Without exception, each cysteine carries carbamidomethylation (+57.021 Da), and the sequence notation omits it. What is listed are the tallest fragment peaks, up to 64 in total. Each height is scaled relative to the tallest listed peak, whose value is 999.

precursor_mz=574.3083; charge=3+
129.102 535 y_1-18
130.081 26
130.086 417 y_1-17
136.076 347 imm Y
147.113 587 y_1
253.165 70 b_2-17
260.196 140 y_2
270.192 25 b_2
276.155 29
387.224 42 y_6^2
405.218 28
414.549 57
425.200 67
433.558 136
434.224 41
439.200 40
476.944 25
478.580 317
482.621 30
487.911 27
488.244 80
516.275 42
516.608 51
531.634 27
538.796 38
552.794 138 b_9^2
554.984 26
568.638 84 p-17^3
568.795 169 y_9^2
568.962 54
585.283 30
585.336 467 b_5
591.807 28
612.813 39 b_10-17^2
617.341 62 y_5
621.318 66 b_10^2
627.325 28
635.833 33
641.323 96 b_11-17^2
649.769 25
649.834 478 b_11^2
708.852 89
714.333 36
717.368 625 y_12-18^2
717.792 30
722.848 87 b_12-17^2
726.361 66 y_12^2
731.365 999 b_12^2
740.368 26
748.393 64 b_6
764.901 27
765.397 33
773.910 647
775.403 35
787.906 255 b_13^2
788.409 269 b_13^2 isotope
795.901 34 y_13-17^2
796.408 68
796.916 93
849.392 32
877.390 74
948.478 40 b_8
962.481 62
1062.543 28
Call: LRSLDYAERHGYIK
Conf.: confident, 99%
Elemental formula: C77H121N23O22; Mass error: -1.5 ppm; Bonds covered: 9 of 13; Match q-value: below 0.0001; Source protein: Large ribosomal subunit protein uL2 (LOC113492691, A0A7E5VCT2); Location: 29-42; Neutral mass: 1719.903 Da

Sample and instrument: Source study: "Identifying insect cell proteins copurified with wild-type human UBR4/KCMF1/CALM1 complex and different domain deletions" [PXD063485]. Source species: Trichoplusia ni. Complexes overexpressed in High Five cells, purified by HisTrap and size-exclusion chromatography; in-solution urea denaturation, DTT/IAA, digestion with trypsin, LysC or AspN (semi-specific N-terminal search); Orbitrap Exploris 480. Recorded for this sample: strain: High Five cells; material: purified recombinant human UBR4/KCMF1/CALM1 complex with copurified insect proteins; extract: HisTrap affinity and size-exclusion purification. Digestion enzyme: trypsin. Instrument: Orbitrap Exploris 480 (fragmentation by HCD).